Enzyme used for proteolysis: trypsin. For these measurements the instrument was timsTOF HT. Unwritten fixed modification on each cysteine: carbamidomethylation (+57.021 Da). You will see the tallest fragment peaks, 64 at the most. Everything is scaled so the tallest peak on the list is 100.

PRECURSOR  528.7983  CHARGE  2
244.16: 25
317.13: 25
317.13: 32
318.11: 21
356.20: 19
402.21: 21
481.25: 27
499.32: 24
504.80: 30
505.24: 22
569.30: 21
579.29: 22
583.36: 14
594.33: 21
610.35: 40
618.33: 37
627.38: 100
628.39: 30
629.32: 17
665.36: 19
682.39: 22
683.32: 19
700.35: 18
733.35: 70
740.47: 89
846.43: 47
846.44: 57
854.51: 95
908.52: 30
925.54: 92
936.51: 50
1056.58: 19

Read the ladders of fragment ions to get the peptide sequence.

The 2+ precursor at m/z 528.7983 corresponds to a neutral mass of 1055.582 Da.

Reading the y ions from the C-terminus, with water plus a proton (19.018) as the start:
y2 244.16: +225.14 = a gap that may be K + P (this step gives no order)
y? 499.32: +255.16 = a gap that may be R + V (this step gives no order)
y? 627.38: +128.06 = Q
y? 740.47: +113.09 = L/I
y? 854.51: +114.04 = N
y? 925.54: +71.03 = A
From the last y ion to the whole peptide (MH+): 131.05 = M

b ladder, read from the N-terminal end, beginning with a proton (1.007):
b? 317.13: +316.12 = a gap that may be C(+57.02) + R (this step gives no order)
b? 700.35: +383.22 = a gap that this step does not resolve
From the end of the b ladder to the whole peptide (MH+, less water): 338.23 = a gap that this step does not resolve

The complement of y 499.32 lies 142.07 from b 700.35: tentatively A + A
The complement of y 244.16 lies 113.09 from b 700.35: L/I

Reading, N- to C-terminus: MANLQ[142.07 Da]L[225.14 Da] (unresolved stretches are given as masses). Mass does not tell L from I, so L stands for either.

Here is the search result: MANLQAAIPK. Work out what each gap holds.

The gap of 142.07 is AA, calculated 142.074.
The gap of 225.14 is PK, calculated 225.148.
Total: 1055.580 Da calculated, 1055.582 Da from the precursor.

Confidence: 0.99
Fragment assignments:
244.16,y2
317.13,b3
356.20,int. NLQ
499.32,y5
610.35,y6-17
627.38,y6
683.32,b7-17
700.35,b7
740.47,y7
854.51,y8
908.52,y9-17
925.54,y9
1056.58,p